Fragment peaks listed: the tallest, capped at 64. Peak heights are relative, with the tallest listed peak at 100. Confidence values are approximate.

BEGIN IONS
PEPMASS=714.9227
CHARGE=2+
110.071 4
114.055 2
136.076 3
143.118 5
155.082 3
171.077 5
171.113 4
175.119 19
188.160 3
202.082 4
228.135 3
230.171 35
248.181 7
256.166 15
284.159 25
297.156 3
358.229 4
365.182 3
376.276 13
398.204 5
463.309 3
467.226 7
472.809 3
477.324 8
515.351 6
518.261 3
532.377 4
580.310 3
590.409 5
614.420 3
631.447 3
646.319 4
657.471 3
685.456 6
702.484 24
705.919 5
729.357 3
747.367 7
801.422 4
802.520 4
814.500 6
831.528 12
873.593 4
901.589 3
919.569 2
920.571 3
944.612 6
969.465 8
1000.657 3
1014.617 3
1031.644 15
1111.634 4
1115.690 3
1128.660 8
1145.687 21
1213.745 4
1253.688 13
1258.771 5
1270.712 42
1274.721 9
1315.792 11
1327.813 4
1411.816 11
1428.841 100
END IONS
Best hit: (ac)-AGLNSLEAVK(tmt)R 99%
Precursor mass error: +0.6 ppm | Matched intensity: 62% | Backbone bonds with an ion: 10 of 10 | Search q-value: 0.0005 | Source protein: Tropomyosin alpha-4 chain (TPM4, P67936) | Residues: 2-12 | Measured neutral mass: 1427.831 Da | Order taken from the database: none
Peak assignments:
175.119,y1
532.377,y2
631.447,y3
702.484,y4
831.528,y5
944.612,y6
472.809,y6(2+)
1031.644,y7
1145.687,y8
1258.771,y9
1315.792,y10
114.055,b1
171.077,b2
284.159,b3
398.204,b4
515.351,y2-NH3
614.420,y3-NH3
685.456,y4-NH3
814.500,y5-NH3
1014.617,y7-NH3
1128.660,y8-NH3
467.226,b5-H2O
580.310,b6-H2O
256.166,a3
705.919,precursor-H2O(2+)
1428.841,precursor
230.171,cleaved tag

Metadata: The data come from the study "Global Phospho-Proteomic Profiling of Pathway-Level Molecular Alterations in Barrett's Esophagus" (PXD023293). The sample was taken from Homo sapiens. Digestion: trypsin. Mass spectrometer used: Q Exactive HF-X. Fragments with a clear isotope pattern were recalculated as singly charged ions.